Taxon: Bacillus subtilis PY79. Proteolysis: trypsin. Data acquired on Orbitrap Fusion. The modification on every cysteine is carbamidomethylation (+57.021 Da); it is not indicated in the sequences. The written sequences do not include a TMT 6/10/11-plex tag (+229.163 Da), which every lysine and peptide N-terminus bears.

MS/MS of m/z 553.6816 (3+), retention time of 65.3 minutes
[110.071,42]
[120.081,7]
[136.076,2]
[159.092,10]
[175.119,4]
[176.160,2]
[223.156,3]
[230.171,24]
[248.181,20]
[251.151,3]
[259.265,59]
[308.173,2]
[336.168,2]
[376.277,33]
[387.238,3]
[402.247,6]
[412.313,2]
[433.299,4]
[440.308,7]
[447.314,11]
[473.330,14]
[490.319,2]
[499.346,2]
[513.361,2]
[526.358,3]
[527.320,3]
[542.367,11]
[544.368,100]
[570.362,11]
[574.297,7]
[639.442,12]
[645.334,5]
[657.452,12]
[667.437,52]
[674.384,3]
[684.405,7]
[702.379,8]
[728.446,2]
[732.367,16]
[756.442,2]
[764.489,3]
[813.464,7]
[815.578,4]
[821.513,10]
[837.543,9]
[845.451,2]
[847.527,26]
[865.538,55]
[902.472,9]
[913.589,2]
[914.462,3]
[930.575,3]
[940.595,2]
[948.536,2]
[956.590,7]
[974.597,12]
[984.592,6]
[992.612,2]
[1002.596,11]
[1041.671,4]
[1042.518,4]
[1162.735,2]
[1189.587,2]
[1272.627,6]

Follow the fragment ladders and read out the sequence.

The precursor at m/z 553.6816 with charge 3+ has a neutral mass of 1658.023 Da.

y ions, from the C-terminus, starting at water plus a proton (19.018):
y1 376.277: +357.259 = K(+229.16)
y2 447.314: +71.037 = A
y3 544.368: +97.054 = P
y4 657.452: +113.084 = L/I
y? 992.612: +335.160 = a gap that this step does not resolve
End of the y ladder to MH+: 666.42 = a gap that this step does not resolve

b ions: N-terminus first, starting mass one proton (1.007):
b2 440.308: +439.301 = a gap that fits L/I + P, after taking off the terminal +229.16 (order open)
b4 667.437: +227.129 = a gap that fits A + R, or L/I + N, or Q + V (order open)
b5 764.489: +97.052 = P
b6 865.538: +101.049 = T
b7 1002.596: +137.058 = H

Reading, N- to C-terminus: [439.301 Da][227.129 Da]PTHLPAK (unresolved stretches are given as masses). L stands for leucine or isoleucine, which have the same mass.

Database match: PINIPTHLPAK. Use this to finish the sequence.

[+229.1629]-PI weighs 439.300, for the gap of 439.301.
NI weighs 227.127, for the gap of 227.129.
Total: 1658.029 Da calculated, 1658.023 Da from the precursor.

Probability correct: 0.99
Fragment ions:
* 544.368 = y3+
* 865.538 = b6+
* 667.437 = b4+
* 110.071 = H immonium
* 376.277 = y1+
* 847.527 = b6-H2O+
* 230.171 = intact tag
* 657.452 = y4+
* 639.442 = y4-H2O+
* 974.597 = y7-H2O+
* 447.314 = y2+
* 1002.596 = b7+
* 837.543 = a6+
* 440.308 = b2+
* 984.592 = b7-H2O+
* 526.358 = a3+
* 764.489 = b5+
* 223.156 = HL-CO internal
* 251.151 = HL internal
* 336.168 = PTH internal
* 992.612 = y7+
* 412.313 = a2+